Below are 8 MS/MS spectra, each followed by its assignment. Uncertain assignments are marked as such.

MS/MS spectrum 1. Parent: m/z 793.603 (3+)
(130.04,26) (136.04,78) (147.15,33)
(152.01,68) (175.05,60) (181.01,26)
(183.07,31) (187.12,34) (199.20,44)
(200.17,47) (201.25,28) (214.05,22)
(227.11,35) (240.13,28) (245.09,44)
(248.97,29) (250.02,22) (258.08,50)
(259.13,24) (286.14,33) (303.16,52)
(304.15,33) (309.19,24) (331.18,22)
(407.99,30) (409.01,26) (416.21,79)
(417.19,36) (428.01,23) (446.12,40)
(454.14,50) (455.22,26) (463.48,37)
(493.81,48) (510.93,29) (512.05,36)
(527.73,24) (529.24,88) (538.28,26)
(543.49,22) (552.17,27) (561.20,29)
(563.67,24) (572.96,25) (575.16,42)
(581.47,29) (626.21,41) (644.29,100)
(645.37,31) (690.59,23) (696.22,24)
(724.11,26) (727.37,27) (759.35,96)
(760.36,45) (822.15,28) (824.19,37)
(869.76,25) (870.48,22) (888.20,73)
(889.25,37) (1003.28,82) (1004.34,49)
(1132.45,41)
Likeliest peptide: RTS(ph)S(ph)DDES(ph)EEDEDDLLQR
Confidence: possible, 55%
Next best: RT(ph)SS(ph)DDES(ph)EEDEDDLLQR (unlikely, 20%); RT(ph)S(ph)SDDES(ph)EEDEDDLLQR (unlikely, 20%)
Too few site-determining ions to place the modification firmly.
Precursor neutral mass: 2377.787 Da
What each peak is for the leading candidate:
(130.04,26)(b2^2+) (136.04,78)(unassigned) (147.15,33)(unassigned)
(152.01,68)(y2^2+) (175.05,60)(y1) (181.01,26)(unassigned)
(183.07,31)(unassigned) (187.12,34)(unassigned) (199.20,44)(unassigned)
(200.17,47)(unassigned) (201.25,28)(unassigned) (214.05,22)(unassigned)
(227.11,35)(unassigned) (240.13,28)(b2-H2O) (245.09,44)(unassigned)
(248.97,29)(unassigned) (250.02,22)(unassigned) (258.08,50)(b2)
(259.13,24)(unassigned) (286.14,33)(unassigned) (303.16,52)(y2)
(304.15,33)(unassigned) (309.19,24)(unassigned) (331.18,22)(unassigned)
(407.99,30)(b3-NH3) (409.01,26)(unassigned) (416.21,79)(y3)
(417.19,36)(unassigned) (428.01,23)(unassigned) (446.12,40)(unassigned)
(454.14,50)(unassigned) (455.22,26)(unassigned) (463.48,37)(unassigned)
(493.81,48)(unassigned) (510.93,29)(unassigned) (512.05,36)(unassigned)
(527.73,24)(unassigned) (529.24,88)(y4) (538.28,26)(unassigned)
(543.49,22)(unassigned) (552.17,27)(unassigned) (561.20,29)(unassigned)
(563.67,24)(unassigned) (572.96,25)(unassigned) (575.16,42)(b9-H3PO4^2+)
(581.47,29)(unassigned) (626.21,41)(unassigned) (644.29,100)(y5)
(645.37,31)(y5 iso1) (690.59,23)(unassigned) (696.22,24)(unassigned)
(724.11,26)(b6-H3PO4) (727.37,27)(unassigned) (759.35,96)(y6)
(760.36,45)(y6 iso1) (822.15,28)(b6) (824.19,37)(unassigned)
(869.76,25)(unassigned) (870.48,22)(unassigned) (888.20,73)(unassigned)
(889.25,37)(unassigned) (1003.28,82)(y8) (1004.34,49)(y8 iso1)
(1132.45,41)(y9)

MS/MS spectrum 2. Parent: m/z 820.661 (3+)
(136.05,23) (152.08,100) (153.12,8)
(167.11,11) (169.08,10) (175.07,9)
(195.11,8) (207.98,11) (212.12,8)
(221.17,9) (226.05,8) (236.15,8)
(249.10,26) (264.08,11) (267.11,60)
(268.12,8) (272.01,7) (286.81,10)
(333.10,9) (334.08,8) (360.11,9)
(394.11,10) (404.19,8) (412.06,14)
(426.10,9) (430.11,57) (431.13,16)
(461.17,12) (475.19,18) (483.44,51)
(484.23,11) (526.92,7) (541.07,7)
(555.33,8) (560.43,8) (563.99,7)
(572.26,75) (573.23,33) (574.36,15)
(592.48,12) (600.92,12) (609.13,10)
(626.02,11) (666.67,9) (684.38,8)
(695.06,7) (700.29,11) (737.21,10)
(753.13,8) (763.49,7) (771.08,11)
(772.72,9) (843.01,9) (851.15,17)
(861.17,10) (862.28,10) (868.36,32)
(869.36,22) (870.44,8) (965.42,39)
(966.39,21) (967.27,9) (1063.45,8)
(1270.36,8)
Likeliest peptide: EHYPVSS(ph)PSS(ph)PS(ph)PPAQPGGVSR
Confidence: possible, 45%
Next best: EHYPVS(ph)S(ph)PSS(ph)PSPPAQPGGVSR (unlikely, 15%); EHYPVS(ph)SPSS(ph)PS(ph)PPAQPGGVSR (unlikely, 10%); EHYPVS(ph)S(ph)PSSPS(ph)PPAQPGGVSR (unlikely, 5%)
Too few site-determining ions to place the modification firmly.
Precursor neutral mass: 2458.961 Da
What each peak is for the leading candidate:
(136.05,23)(Y immonium) (152.08,100)(unassigned) (153.12,8)(unassigned)
(167.11,11)(unassigned) (169.08,10)(unassigned) (175.07,9)(y1)
(195.11,8)(unassigned) (207.98,11)(unassigned) (212.12,8)(unassigned)
(221.17,9)(unassigned) (226.05,8)(unassigned) (236.15,8)(unassigned)
(249.10,26)(b2-H2O) (264.08,11)(b4^2+) (267.11,60)(b2)
(268.12,8)(unassigned) (272.01,7)(unassigned) (286.81,10)(y6^2+)
(333.10,9)(unassigned) (334.08,8)(unassigned) (360.11,9)(unassigned)
(394.11,10)(unassigned) (404.19,8)(unassigned) (412.06,14)(b3-H2O)
(426.10,9)(unassigned) (430.11,57)(b3) (431.13,16)(b3 iso1)
(461.17,12)(unassigned) (475.19,18)(y5) (483.44,51)(y10^2+ or b9-H3PO4^2+)
(484.23,11)(unassigned) (526.92,7)(unassigned) (541.07,7)(unassigned)
(555.33,8)(unassigned) (560.43,8)(unassigned) (563.99,7)(unassigned)
(572.26,75)(y6) (573.23,33)(y6 iso1) (574.36,15)(unassigned)
(592.48,12)(unassigned) (600.92,12)(unassigned) (609.13,10)(unassigned)
(626.02,11)(unassigned) (666.67,9)(unassigned) (684.38,8)(unassigned)
(695.06,7)(unassigned) (700.29,11)(y7) (737.21,10)(unassigned)
(753.13,8)(unassigned) (763.49,7)(unassigned) (771.08,11)(unassigned)
(772.72,9)(unassigned) (843.01,9)(unassigned) (851.15,17)(unassigned)
(861.17,10)(unassigned) (862.28,10)(b7-H2O) (868.36,32)(y9)
(869.36,22)(y9 iso1) (870.44,8)(unassigned) (965.42,39)(y10)
(966.39,21)(unassigned) (967.27,9)(unassigned) (1063.45,8)(unassigned)
(1270.36,8)(unassigned)

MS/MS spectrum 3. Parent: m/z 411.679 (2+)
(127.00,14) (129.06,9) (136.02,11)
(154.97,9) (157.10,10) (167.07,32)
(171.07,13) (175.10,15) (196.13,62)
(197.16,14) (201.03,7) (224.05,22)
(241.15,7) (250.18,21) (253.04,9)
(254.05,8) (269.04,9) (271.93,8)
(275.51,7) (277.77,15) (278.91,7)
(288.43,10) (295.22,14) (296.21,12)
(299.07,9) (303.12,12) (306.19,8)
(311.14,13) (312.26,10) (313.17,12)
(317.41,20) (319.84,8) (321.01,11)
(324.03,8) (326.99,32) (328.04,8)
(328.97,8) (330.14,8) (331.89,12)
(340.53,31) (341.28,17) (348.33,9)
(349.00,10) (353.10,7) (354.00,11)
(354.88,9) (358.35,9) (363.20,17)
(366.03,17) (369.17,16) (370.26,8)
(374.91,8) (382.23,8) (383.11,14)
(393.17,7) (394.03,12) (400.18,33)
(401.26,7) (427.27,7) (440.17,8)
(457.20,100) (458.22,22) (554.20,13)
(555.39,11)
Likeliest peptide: TS(ph)PGPAGR
Confidence: probable, 85%
Next best: T(ph)SPGPAGR (unlikely, 10%)
Too few site-determining ions to place the modification firmly.
Modified residues: phosphorylation on S2; Explained intensity: 30%; Bond coverage: 5 of 7; Precursor neutral mass: 821.343 Da; Order not fixed by the main ion series: T1-S2, A6-G7
What each peak is for the leading candidate:
(127.00,14)(unassigned) (129.06,9)(unassigned) (136.02,11)(unassigned)
(154.97,9)(unassigned) (157.10,10)(y1-H2O) (167.07,32)(unassigned)
(171.07,13)(b2-H3PO4) (175.10,15)(y1) (196.13,62)(unassigned)
(197.16,14)(unassigned) (201.03,7)(unassigned) (224.05,22)(unassigned)
(241.15,7)(a2) (250.18,21)(unassigned) (253.04,9)(unassigned)
(254.05,8)(unassigned) (269.04,9)(b2) (271.93,8)(unassigned)
(275.51,7)(unassigned) (277.77,15)(y6^2+) (278.91,7)(unassigned)
(288.43,10)(unassigned) (295.22,14)(unassigned) (296.21,12)(unassigned)
(299.07,9)(unassigned) (303.12,12)(y3) (306.19,8)(unassigned)
(311.14,13)(unassigned) (312.26,10)(unassigned) (313.17,12)(unassigned)
(317.41,20)(unassigned) (319.84,8)(unassigned) (321.01,11)(unassigned)
(324.03,8)(unassigned) (326.99,32)(unassigned) (328.04,8)(unassigned)
(328.97,8)(unassigned) (330.14,8)(unassigned) (331.89,12)(unassigned)
(340.53,31)(unassigned) (341.28,17)(unassigned) (348.33,9)(unassigned)
(349.00,10)(unassigned) (353.10,7)(unassigned) (354.00,11)(unassigned)
(354.88,9)(unassigned) (358.35,9)(unassigned) (363.20,17)(unassigned)
(366.03,17)(b3) (369.17,16)(unassigned) (370.26,8)(unassigned)
(374.91,8)(unassigned) (382.23,8)(unassigned) (383.11,14)(unassigned)
(393.17,7)(unassigned) (394.03,12)(unassigned) (400.18,33)(y4)
(401.26,7)(y4 iso1) (427.27,7)(unassigned) (440.17,8)(y5-NH3)
(457.20,100)(y5) (458.22,22)(y5 iso1) (554.20,13)(y6)
(555.39,11)(unassigned)

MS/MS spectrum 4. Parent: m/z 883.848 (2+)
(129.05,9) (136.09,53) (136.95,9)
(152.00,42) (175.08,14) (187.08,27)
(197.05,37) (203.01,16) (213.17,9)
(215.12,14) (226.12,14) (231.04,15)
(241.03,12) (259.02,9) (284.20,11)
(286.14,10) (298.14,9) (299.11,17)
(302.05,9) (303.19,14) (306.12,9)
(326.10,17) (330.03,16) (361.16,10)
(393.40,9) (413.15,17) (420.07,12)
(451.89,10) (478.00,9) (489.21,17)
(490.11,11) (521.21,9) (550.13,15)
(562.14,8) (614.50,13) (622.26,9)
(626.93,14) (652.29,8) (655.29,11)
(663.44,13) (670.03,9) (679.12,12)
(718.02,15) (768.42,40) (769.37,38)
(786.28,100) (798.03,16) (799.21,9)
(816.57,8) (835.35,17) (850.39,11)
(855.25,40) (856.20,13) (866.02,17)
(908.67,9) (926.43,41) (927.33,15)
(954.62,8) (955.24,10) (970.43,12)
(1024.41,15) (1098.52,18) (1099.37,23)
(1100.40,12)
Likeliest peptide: none found
Precursor neutral mass: 1765.681 Da

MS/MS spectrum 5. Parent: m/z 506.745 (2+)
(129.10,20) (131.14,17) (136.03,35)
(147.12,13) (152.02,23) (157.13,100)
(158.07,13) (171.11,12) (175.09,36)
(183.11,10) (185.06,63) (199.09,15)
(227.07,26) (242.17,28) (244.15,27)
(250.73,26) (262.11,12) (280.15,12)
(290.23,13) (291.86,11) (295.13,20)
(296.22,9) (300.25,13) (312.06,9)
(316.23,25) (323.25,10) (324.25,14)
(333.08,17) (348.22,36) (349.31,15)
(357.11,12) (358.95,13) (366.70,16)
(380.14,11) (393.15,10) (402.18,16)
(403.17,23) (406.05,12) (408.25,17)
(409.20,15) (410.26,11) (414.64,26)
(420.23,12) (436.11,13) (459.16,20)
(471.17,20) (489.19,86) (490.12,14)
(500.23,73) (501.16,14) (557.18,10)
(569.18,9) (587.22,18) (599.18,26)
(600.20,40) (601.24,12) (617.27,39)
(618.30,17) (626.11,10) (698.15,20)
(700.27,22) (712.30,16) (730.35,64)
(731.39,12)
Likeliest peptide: ALLQS(ph)SASR
Confidence: possible, 50%
Next best: ALLQSS(ph)ASR (possible, 45%)
Too few site-determining ions to place the modification firmly.
Precursor neutral mass: 1011.475 Da
What each peak is for the leading candidate:
(129.10,20)(unassigned) (131.14,17)(unassigned) (136.03,35)(unassigned)
(147.12,13)(unassigned) (152.02,23)(unassigned) (157.13,100)(a2 or y1-H2O)
(158.07,13)(unassigned) (171.11,12)(unassigned) (175.09,36)(y1)
(183.11,10)(unassigned) (185.06,63)(b2) (199.09,15)(unassigned)
(227.07,26)(unassigned) (242.17,28)(unassigned) (244.15,27)(unassigned)
(250.73,26)(unassigned) (262.11,12)(y2) (280.15,12)(b3-H2O)
(290.23,13)(unassigned) (291.86,11)(unassigned) (295.13,20)(unassigned)
(296.22,9)(unassigned) (300.25,13)(unassigned) (312.06,9)(unassigned)
(316.23,25)(unassigned) (323.25,10)(unassigned) (324.25,14)(unassigned)
(333.08,17)(y3) (348.22,36)(unassigned) (349.31,15)(unassigned)
(357.11,12)(unassigned) (358.95,13)(unassigned) (366.70,16)(unassigned)
(380.14,11)(unassigned) (393.15,10)(unassigned) (402.18,16)(unassigned)
(403.17,23)(unassigned) (406.05,12)(unassigned) (408.25,17)(b4-H2O)
(409.20,15)(unassigned) (410.26,11)(unassigned) (414.64,26)(unassigned)
(420.23,12)(y4) (436.11,13)(unassigned) (459.16,20)(unassigned)
(471.17,20)(unassigned) (489.19,86)(y5-H3PO4) (490.12,14)(y5-H3PO4 iso1)
(500.23,73)(unassigned) (501.16,14)(unassigned) (557.18,10)(unassigned)
(569.18,9)(unassigned) (587.22,18)(y5) (599.18,26)(unassigned)
(600.20,40)(unassigned) (601.24,12)(unassigned) (617.27,39)(y6-H3PO4)
(618.30,17)(y6-H3PO4 iso1) (626.11,10)(unassigned) (698.15,20)(unassigned)
(700.27,22)(unassigned) (712.30,16)(unassigned) (730.35,64)(y7-H3PO4)
(731.39,12)(y7-H3PO4 iso1)

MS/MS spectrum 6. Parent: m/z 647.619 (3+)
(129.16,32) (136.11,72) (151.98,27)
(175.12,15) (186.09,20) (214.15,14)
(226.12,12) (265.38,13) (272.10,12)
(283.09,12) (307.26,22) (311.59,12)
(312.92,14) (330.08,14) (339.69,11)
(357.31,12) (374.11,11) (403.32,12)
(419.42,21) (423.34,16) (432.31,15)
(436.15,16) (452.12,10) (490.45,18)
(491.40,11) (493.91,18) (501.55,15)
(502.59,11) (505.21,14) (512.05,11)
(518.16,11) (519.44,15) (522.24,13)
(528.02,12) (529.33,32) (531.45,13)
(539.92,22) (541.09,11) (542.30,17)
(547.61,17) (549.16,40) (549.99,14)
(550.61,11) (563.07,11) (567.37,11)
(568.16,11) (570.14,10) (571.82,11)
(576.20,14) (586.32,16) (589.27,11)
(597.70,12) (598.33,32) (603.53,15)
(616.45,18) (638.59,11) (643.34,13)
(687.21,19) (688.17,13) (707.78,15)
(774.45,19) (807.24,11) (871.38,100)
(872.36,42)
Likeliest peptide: none found
Precursor neutral mass: 1939.835 Da

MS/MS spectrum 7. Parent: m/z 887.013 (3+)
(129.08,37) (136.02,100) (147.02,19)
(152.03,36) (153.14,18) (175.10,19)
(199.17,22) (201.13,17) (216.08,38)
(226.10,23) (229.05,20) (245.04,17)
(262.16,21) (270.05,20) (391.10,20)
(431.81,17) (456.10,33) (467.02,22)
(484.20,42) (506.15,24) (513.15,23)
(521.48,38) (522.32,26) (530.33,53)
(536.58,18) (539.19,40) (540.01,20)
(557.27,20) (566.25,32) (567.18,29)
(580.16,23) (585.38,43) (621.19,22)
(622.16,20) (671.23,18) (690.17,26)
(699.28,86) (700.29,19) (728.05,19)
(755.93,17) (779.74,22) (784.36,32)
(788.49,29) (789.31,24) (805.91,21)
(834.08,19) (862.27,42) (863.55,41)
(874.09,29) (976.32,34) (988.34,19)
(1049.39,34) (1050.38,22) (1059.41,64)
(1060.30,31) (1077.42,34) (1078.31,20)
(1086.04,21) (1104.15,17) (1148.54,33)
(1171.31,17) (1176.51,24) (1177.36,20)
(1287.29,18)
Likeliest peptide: RNNVTNYNTVVEANS(ph)DS(ph)DDEDK
Confidence: probable, 95%
Modified residues: phosphorylation on S15 and phosphorylation on S17; Explained intensity: 45%; Bond coverage: 12 of 21; Precursor neutral mass: 2658.017 Da; Order not fixed by the main ion series: R1-V4, V11-S17
What each peak is:
(129.08,37)(a1 or y1-H2O) (136.02,100)(Y immonium) (147.02,19)(y1)
(152.03,36)(unassigned) (153.14,18)(unassigned) (175.10,19)(unassigned)
(199.17,22)(unassigned) (201.13,17)(unassigned) (216.08,38)(unassigned)
(226.10,23)(unassigned) (229.05,20)(unassigned) (245.04,17)(y2-NH3)
(262.16,21)(y2) (270.05,20)(unassigned) (391.10,20)(y3)
(431.81,17)(b7^2+) (456.10,33)(unassigned) (467.02,22)(unassigned)
(484.20,42)(b4) (506.15,24)(y4) (513.15,23)(unassigned)
(521.48,38)(unassigned) (522.32,26)(unassigned) (530.33,53)(unassigned)
(536.58,18)(unassigned) (539.19,40)(b9^2+) (540.01,20)(unassigned)
(557.27,20)(a5) (566.25,32)(unassigned) (567.18,29)(unassigned)
(580.16,23)(unassigned) (585.38,43)(b5) (621.19,22)(y5)
(622.16,20)(unassigned) (671.23,18)(unassigned) (690.17,26)(y6-H3PO4)
(699.28,86)(b6) (700.29,19)(b6 iso1) (728.05,19)(unassigned)
(755.93,17)(unassigned) (779.74,22)(unassigned) (784.36,32)(unassigned)
(788.49,29)(unassigned) (789.31,24)(unassigned) (805.91,21)(unassigned)
(834.08,19)(unassigned) (862.27,42)(b7) (863.55,41)(unassigned)
(874.09,29)(unassigned) (976.32,34)(b8) (988.34,19)(unassigned)
(1049.39,34)(unassigned) (1050.38,22)(unassigned) (1059.41,64)(b9-H2O)
(1060.30,31)(b9-H2O iso1) (1077.42,34)(b9 or b18^2+) (1078.31,20)(unassigned)
(1086.04,21)(b19-H3PO4^2+) (1104.15,17)(unassigned) (1148.54,33)(unassigned)
(1171.31,17)(unassigned) (1176.51,24)(b10) (1177.36,20)(b10 iso1)
(1287.29,18)(unassigned)

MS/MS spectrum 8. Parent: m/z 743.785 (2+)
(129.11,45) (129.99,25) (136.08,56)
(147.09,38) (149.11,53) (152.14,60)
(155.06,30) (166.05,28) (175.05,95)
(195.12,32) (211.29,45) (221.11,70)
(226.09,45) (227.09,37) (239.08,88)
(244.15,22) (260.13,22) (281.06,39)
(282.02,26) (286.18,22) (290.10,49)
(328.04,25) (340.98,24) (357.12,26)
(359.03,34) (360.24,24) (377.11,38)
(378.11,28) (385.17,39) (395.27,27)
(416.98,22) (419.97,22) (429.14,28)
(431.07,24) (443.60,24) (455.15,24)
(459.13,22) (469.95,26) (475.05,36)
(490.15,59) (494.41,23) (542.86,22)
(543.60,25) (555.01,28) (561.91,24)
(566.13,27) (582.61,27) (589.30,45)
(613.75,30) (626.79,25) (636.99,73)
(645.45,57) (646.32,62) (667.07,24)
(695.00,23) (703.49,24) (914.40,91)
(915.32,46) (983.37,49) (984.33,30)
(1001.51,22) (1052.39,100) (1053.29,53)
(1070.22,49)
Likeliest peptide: HTS(ph)S(ph)PEVVAEDR
Confidence: likely, 70%
Next best: HT(ph)S(ph)SPEVVAEDR (unlikely, 15%); HT(ph)SS(ph)PEVVAEDR (unlikely, 15%)
Too few site-determining ions to place the modification firmly.
Precursor neutral mass: 1485.555 Da
What each peak is for the leading candidate:
(129.11,45)(unassigned) (129.99,25)(unassigned) (136.08,56)(unassigned)
(147.09,38)(unassigned) (149.11,53)(unassigned) (152.14,60)(unassigned)
(155.06,30)(unassigned) (166.05,28)(unassigned) (175.05,95)(y1)
(195.12,32)(unassigned) (211.29,45)(unassigned) (221.11,70)(b2-H2O)
(226.09,45)(unassigned) (227.09,37)(unassigned) (239.08,88)(b2)
(244.15,22)(unassigned) (260.13,22)(unassigned) (281.06,39)(unassigned)
(282.02,26)(unassigned) (286.18,22)(unassigned) (290.10,49)(y2)
(328.04,25)(unassigned) (340.98,24)(unassigned) (357.12,26)(unassigned)
(359.03,34)(unassigned) (360.24,24)(unassigned) (377.11,38)(unassigned)
(378.11,28)(unassigned) (385.17,39)(unassigned) (395.27,27)(unassigned)
(416.98,22)(unassigned) (419.97,22)(unassigned) (429.14,28)(unassigned)
(431.07,24)(unassigned) (443.60,24)(unassigned) (455.15,24)(unassigned)
(459.13,22)(unassigned) (469.95,26)(unassigned) (475.05,36)(b4-H3PO4)
(490.15,59)(y4) (494.41,23)(unassigned) (542.86,22)(unassigned)
(543.60,25)(unassigned) (555.01,28)(b4-H2O) (561.91,24)(unassigned)
(566.13,27)(unassigned) (582.61,27)(unassigned) (589.30,45)(y5)
(613.75,30)(unassigned) (626.79,25)(unassigned) (636.99,73)(unassigned)
(645.45,57)(unassigned) (646.32,62)(unassigned) (667.07,24)(unassigned)
(695.00,23)(precursor-H3PO4^2+) (703.49,24)(unassigned) (914.40,91)(y8)
(915.32,46)(y8 iso1) (983.37,49)(y9-H3PO4) (984.33,30)(y9-H3PO4 iso1)
(1001.51,22)(unassigned) (1052.39,100)(unassigned) (1053.29,53)(unassigned)
(1070.22,49)(unassigned)

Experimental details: In terms of species, the sample is from Mus musculus. The study asks how the cytoskeletal protein betaIV-spectrin regulates sprouting angiogenesis and VEGF receptor 2 signaling. Proteomes and phosphoproteomes of control and betaIV-spectrin knockdown (shRNA) mouse embryonic endothelial cells were compared by label-free LC-MS/MS. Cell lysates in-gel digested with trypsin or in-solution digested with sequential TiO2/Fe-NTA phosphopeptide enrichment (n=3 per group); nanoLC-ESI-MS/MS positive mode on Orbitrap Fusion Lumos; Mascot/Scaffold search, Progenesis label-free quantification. Instrument: Orbitrap Fusion Lumos. Fragment m/z values are accurate only to about 0.5.